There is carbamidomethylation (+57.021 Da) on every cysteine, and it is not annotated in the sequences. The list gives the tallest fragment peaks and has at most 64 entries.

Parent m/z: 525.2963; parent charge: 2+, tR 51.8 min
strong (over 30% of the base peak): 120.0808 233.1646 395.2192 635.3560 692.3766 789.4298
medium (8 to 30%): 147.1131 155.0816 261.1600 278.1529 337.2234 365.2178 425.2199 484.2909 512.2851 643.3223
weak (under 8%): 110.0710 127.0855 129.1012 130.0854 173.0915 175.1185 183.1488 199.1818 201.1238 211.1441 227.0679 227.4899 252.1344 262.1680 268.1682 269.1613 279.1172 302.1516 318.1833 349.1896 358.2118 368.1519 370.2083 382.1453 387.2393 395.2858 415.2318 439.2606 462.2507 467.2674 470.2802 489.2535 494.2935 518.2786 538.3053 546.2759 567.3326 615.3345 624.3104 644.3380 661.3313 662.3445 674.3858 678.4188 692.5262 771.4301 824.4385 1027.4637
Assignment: FLPGPLFMK
Match confidence: almost certain
PTMs: none
Molecular formula: C53H80N10O10S
Cleavages seen: 7 of 8
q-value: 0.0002
Precursor neutral mass: 1048.578 Da
Identified fragments:
y1: 147.1131
y2: 278.1529
y3: 425.2199
y4: 538.3053
y5: 635.3560
y5++: 318.1833
y6: 692.3766
y7: 789.4298
y7++: 395.2192
b2: 261.1600
b3: 358.2118
b4: 415.2318
b5: 512.2851
y1-H2O: 129.1012
y1-NH3: 130.0854
a2: 233.1646
a4: 387.2393
a5: 484.2909
PG-CO internal: 127.0855
PG internal: 155.0816
LP-CO internal: 183.1488
LP internal: 211.1441
PGP internal: 252.1344
FM internal: 279.1172
LPGP internal: 365.2178
PLFM internal: 489.2535
PGPLFM internal: 643.3223
Imm-F: 120.0808

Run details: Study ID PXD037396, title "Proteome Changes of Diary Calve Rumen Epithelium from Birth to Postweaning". In terms of species, the sample is from Bos taurus. Sample conditions: strain: Holstein; material: rumen epithelium. Digestion enzyme: trypsin. Spectra were recorded on Q Exactive HF using HCD fragmentation.